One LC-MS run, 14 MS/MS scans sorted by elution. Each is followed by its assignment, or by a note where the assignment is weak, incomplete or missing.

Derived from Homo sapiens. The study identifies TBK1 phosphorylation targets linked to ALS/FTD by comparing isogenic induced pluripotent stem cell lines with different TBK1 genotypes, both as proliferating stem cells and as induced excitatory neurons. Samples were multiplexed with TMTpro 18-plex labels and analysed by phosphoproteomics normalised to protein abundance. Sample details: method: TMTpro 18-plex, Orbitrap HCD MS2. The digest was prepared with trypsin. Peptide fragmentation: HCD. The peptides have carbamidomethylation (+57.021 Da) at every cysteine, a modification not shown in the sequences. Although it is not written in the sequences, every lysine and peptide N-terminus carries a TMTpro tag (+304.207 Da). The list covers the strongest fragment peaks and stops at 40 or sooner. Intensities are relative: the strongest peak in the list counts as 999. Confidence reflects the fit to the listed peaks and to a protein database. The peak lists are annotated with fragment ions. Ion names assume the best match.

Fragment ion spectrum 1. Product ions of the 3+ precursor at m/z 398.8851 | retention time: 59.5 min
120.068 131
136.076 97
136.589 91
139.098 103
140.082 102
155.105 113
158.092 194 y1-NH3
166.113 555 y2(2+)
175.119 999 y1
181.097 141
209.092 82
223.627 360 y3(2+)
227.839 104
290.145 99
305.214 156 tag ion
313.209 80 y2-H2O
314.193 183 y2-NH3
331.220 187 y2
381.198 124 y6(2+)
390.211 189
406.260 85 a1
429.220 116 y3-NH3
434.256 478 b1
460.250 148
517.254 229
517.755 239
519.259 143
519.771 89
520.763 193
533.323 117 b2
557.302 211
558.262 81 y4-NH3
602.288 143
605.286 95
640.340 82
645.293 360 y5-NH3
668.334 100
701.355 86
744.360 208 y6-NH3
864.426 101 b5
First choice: EVSEDRR
Posterior probability: 99%
Taxon: Homo sapiens

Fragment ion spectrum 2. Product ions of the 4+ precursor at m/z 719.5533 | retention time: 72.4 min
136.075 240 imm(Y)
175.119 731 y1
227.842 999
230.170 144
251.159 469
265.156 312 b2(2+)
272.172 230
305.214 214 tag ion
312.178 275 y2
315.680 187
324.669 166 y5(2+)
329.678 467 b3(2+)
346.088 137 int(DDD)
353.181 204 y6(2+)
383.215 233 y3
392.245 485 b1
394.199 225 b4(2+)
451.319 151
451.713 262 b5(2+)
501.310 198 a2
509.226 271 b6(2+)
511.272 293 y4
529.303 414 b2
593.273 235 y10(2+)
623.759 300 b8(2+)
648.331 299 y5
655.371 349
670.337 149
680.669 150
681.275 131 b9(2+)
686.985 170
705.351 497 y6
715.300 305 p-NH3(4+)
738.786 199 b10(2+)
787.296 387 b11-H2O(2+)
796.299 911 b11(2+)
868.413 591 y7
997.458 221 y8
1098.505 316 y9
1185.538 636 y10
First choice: SHEEDDNDDDDVSTEYGHQAHR
Posterior probability: 99%
Taxon: Homo sapiens

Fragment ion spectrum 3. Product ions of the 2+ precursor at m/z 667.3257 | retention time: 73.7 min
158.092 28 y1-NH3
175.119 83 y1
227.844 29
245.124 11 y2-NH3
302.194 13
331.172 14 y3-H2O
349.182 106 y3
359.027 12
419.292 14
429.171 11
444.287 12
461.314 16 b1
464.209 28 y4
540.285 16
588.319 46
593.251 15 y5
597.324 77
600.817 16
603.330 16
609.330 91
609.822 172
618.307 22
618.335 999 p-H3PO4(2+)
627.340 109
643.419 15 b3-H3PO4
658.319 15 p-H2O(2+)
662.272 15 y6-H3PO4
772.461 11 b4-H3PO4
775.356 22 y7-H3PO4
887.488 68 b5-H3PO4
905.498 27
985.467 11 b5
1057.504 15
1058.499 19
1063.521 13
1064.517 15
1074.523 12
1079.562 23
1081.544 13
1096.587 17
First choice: RLS[+79.9663]EDSSR
Posterior probability: 99%
Taxon: Homo sapiens

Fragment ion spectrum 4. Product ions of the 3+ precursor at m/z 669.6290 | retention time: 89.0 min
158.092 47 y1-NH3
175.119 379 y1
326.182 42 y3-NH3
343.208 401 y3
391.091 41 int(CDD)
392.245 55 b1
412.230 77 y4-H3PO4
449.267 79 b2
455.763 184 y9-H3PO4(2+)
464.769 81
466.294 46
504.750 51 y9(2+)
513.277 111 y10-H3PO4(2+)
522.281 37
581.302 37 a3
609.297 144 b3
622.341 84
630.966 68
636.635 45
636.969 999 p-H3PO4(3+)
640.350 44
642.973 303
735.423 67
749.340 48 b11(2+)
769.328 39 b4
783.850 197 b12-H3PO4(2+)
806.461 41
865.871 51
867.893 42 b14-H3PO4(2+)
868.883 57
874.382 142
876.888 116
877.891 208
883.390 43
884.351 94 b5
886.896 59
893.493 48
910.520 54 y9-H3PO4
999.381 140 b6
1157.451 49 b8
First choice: SGCCDDSALARS[+79.9663]PAR
Posterior probability: 99%
Taxon: Homo sapiens

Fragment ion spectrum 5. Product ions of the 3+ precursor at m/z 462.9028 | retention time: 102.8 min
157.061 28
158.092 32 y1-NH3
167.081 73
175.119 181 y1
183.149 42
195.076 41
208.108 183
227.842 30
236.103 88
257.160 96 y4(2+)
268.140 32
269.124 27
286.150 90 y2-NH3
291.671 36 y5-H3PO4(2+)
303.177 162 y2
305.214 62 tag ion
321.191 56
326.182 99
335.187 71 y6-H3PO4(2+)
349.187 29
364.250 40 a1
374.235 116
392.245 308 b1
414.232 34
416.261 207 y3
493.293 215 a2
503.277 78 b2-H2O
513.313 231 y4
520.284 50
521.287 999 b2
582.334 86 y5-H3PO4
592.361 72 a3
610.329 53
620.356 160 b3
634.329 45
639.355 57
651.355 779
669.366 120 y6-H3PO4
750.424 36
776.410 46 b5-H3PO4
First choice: SEVSS[+79.9663]PIQR
Posterior probability: 98%
Taxon: Homo sapiens

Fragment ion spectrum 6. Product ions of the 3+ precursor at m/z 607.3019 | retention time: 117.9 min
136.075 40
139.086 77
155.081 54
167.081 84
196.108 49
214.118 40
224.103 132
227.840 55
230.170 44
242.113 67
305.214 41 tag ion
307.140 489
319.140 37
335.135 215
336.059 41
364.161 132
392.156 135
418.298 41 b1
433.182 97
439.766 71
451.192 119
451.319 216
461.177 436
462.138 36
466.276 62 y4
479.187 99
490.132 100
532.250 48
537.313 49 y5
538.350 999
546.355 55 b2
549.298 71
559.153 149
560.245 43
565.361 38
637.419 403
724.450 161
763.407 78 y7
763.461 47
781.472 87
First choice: LQS[+79.9663]SQEPEAPPPR
Posterior probability: 55%
Lower-ranked matches: LQSS[+79.9663]QEPEAPPPR (prob. 35%)
Taxon: Homo sapiens

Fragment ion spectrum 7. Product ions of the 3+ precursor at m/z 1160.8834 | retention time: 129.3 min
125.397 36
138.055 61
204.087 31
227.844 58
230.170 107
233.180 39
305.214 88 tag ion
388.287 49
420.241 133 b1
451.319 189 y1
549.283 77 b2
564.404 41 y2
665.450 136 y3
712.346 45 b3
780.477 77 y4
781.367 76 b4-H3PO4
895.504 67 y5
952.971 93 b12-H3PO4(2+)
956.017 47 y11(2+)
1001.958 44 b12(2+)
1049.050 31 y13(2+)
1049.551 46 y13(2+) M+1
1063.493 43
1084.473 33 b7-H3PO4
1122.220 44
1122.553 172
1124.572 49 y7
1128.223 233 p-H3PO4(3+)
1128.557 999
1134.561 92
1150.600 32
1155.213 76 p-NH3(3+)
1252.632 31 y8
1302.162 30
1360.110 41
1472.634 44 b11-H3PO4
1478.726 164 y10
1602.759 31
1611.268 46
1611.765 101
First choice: DEYS[+79.9663]SSETTGEKPEQNDDDTIK
Posterior probability: 55%
Lower-ranked matches: DEYSS[+79.9663]SETTGEKPEQNDDDTIK (prob. 20%); DEYSSS[+79.9663]ETTGEKPEQNDDDTIK (prob. 15%)
Taxon: Homo sapiens

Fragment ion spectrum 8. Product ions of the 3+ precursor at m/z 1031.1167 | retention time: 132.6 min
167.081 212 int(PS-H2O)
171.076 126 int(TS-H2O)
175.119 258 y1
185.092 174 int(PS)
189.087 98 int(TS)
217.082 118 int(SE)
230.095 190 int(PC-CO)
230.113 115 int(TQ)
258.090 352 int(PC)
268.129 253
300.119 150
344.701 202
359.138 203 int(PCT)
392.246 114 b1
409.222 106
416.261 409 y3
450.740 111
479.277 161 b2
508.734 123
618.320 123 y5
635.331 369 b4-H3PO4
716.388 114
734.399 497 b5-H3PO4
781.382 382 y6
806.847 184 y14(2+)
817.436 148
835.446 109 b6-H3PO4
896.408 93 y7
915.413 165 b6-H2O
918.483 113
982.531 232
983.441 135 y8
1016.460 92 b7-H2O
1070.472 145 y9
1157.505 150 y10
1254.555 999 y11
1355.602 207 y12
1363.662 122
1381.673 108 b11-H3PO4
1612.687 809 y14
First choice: SSSS[+79.9663]VTTSETQPCTPSSSDYSDLQR
Posterior probability: 50%
Lower-ranked matches: SSS[+79.9663]SVTTSETQPCTPSSSDYSDLQR (prob. 45%)
Taxon: Homo sapiens

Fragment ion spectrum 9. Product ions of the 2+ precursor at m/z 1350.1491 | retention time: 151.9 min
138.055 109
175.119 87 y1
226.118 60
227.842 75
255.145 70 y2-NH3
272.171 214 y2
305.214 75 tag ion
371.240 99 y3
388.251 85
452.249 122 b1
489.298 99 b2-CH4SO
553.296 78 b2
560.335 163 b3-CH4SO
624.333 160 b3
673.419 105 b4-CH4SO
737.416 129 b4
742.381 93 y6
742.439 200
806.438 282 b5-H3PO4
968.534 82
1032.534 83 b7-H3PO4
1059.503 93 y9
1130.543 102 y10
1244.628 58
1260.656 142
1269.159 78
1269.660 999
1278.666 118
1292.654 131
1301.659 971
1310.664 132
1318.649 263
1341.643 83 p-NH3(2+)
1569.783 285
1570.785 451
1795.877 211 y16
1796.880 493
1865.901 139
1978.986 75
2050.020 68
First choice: M[+15.9949]TAIS[+79.9663]PEPQTLASTEQNEVPR
Posterior probability: 99%
Taxon: Homo sapiens

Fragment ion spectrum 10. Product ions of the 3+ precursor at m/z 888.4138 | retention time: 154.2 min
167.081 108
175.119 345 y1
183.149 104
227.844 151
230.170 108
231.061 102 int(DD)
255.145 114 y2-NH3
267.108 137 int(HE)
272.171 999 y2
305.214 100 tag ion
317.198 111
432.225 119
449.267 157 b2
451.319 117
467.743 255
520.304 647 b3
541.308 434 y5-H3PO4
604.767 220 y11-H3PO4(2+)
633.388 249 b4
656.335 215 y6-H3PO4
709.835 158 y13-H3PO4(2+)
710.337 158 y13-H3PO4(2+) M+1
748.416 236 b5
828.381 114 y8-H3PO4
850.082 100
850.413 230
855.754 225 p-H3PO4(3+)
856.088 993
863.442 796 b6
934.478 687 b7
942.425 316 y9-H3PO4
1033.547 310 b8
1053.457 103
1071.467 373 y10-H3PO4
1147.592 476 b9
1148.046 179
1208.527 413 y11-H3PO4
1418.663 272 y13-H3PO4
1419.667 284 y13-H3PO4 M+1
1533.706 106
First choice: GSALDDAVNPLHENGDDSLS[+79.9663]PR
Posterior probability: 85%
Lower-ranked matches: GSALDDAVNPLHENGDDS[+79.9663]LSPR (prob. 15%)
Taxon: Homo sapiens

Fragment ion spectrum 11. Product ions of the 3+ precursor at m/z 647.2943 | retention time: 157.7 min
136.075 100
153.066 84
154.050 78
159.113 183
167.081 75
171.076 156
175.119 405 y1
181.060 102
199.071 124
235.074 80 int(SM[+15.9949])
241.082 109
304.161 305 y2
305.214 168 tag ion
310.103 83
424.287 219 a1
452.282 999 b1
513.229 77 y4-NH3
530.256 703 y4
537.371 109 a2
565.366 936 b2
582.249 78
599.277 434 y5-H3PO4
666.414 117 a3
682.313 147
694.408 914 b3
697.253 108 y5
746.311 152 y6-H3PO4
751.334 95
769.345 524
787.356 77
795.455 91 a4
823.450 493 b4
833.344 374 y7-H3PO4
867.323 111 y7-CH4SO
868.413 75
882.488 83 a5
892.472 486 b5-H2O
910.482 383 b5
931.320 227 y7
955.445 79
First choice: FLEESVSM[+15.9949]S[+79.9663]PEER
Posterior probability: 99%
Taxon: Homo sapiens

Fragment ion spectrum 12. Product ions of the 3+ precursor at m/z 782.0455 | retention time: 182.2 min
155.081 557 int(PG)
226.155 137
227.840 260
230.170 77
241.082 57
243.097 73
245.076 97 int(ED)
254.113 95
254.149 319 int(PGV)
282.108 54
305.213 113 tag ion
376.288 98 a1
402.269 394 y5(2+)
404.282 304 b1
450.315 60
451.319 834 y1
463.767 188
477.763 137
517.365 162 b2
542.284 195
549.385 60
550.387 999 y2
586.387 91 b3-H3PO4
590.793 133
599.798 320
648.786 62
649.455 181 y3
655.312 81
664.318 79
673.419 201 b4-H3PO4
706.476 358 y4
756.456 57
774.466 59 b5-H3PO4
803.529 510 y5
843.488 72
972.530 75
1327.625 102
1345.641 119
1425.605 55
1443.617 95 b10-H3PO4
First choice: VLS[+79.9663]STS[+79.9663]EEDEPGVVK
Posterior probability: 55%
Lower-ranked matches: VLSS[+79.9663]TS[+79.9663]EEDEPGVVK (prob. 30%); VLSST[+79.9663]S[+79.9663]EEDEPGVVK (prob. 10%)
Taxon: Homo sapiens

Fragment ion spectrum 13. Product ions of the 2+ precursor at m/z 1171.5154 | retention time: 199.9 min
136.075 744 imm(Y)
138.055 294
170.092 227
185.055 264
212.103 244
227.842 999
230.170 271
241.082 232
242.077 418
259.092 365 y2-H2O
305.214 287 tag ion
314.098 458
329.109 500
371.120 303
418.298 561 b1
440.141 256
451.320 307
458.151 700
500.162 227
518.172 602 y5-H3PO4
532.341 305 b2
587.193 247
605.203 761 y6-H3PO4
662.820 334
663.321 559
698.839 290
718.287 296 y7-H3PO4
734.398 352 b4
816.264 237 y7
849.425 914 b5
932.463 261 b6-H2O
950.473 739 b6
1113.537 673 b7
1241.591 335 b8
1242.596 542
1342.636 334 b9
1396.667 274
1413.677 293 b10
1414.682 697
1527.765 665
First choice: LNSDDTYQTALLSGS[+79.9663]DEE
Posterior probability: 90%
Lower-ranked matches: LNSDDTYQTALLS[+79.9663]GSDEE (prob. 10%)
Taxon: Homo sapiens

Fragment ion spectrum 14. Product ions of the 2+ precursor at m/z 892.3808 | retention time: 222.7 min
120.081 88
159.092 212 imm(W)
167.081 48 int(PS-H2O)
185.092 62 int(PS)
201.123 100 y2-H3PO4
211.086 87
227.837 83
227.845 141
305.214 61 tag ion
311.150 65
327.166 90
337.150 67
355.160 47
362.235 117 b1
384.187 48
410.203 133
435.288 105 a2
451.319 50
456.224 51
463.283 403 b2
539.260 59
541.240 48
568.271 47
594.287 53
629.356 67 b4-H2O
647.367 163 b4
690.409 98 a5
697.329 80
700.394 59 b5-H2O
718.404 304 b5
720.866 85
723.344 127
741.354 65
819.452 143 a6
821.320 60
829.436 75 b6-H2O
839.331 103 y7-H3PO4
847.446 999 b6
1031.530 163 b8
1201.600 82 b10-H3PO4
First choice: GTPSAEPSTS[+79.9663]WS[+79.9663]L
Posterior probability: 70%
Lower-ranked matches: GTPSAEPST[+79.9663]SWS[+79.9663]L (prob. 25%)
Taxon: Homo sapiens